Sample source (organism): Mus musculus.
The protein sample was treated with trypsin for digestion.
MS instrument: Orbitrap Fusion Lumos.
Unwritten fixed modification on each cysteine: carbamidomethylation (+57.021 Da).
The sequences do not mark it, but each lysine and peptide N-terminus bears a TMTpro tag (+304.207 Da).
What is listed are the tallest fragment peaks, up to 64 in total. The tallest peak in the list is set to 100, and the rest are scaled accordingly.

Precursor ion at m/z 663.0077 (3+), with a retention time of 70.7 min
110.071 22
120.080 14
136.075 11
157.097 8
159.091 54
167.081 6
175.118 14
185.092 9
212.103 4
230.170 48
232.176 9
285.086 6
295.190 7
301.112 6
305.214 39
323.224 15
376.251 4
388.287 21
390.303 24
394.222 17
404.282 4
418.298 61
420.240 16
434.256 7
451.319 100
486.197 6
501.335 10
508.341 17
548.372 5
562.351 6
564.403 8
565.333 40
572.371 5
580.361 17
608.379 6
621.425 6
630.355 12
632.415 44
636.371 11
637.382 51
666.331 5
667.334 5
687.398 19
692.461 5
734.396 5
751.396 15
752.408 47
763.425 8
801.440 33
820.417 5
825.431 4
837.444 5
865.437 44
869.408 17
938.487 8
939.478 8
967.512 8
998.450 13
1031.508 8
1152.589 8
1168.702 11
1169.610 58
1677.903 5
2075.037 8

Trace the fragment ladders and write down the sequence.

With m/z 663.0077 and charge 3+, the precursor has a neutral mass of 1986.001 Da.

y ions in order from the C-terminus, measured from water plus a proton (19.018):
y1 451.319: +432.301 = K(+304.21)
y2 580.361: +129.042 = E
y3 637.382: +57.021 = G
y4 752.408: +115.026 = D
y5 938.487: +186.079 = W
MH+ minus the last y ion: 1048.52 = residues not identified by this step

b series (read from the N-terminus; start 1.007, a proton):
b1 418.298: +417.291 = L/I with the terminal +304.21
b2 565.333: +147.035 = M(+15.99)
b3 636.371: +71.038 = A
b4 751.396: +115.025 = D
b5 865.437: +114.041 = N

Between the cleavages of b 865.437 and y 938.487, by the precursor mass: 184.09 = possibly P + S

Reading, N- to C-terminus: LM(+15.99)ADN[gap 184.09]WDGEK (unresolved stretches are given as masses). L = Leu or Ile.

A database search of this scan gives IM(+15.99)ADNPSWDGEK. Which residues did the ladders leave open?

PS weighs 184.085, for the gap of 184.09.
Peptide mass: 1986.001 Da (calculated).

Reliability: 99%
Assigned peaks: 157.097 -> internal PS-CO | 159.091 -> immonium W | 167.081 -> internal PS-H2O | 185.092 -> internal PS | 212.103 -> internal NP | 301.112 -> internal ADN | 305.214 -> intact tag | 390.303 -> a1+ | 418.298 -> b1+ | 451.319 -> y1+ | 486.197 -> internal PSWD | 501.335 -> b2-CH4SO+ | 562.351 -> y2-H2O+ | 565.333 -> b2+ | 572.371 -> b3-CH4SO+ | 580.361 -> y2+ | 608.379 -> a3+ | 636.371 -> b3+ | 637.382 -> y3+ | 687.398 -> b4-CH4SO+ | 734.396 -> y4-H2O+ | 751.396 -> b4+ | 752.408 -> y4+ | 801.440 -> b5-CH4SO+ | 837.444 -> a5+ | 865.437 -> b5+ | 938.487 -> y5+ | 1031.508 -> b7-H2O+